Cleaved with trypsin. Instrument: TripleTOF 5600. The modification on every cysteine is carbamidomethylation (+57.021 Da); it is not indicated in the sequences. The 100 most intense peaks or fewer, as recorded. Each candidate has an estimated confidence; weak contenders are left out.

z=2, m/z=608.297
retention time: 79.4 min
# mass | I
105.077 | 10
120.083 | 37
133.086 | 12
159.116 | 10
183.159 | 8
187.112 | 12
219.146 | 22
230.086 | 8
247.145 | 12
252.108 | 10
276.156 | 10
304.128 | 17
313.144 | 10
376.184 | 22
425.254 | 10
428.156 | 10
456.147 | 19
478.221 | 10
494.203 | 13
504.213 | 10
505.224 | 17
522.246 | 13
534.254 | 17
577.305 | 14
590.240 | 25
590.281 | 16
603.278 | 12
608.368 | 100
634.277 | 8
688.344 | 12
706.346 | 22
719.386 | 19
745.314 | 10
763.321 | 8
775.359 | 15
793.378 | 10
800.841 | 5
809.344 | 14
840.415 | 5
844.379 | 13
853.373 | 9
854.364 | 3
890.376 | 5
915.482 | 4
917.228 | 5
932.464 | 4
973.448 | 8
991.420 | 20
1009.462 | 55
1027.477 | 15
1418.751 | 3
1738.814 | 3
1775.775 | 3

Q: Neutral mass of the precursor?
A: The m/z less the proton mass (1.00728), all multiplied by 2, is 1214.579 Da.

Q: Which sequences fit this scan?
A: FVESAATSFSVA
Estimated confidence: 99%

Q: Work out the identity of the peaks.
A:
120.083	F immonium
219.146	a2
247.145	b2
276.156	y3
376.184	b3
534.254	b5
688.344	b7-18
706.346	b7
775.359	b8-18
793.378	b8
840.415	y9
1009.462	b10-18
1027.477	b10

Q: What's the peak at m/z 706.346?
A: You are looking at b7 at m/z 706.346, which corresponds to the first 7 residues (FVESAAT), charge 1+.

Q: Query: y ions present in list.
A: y3 and y9.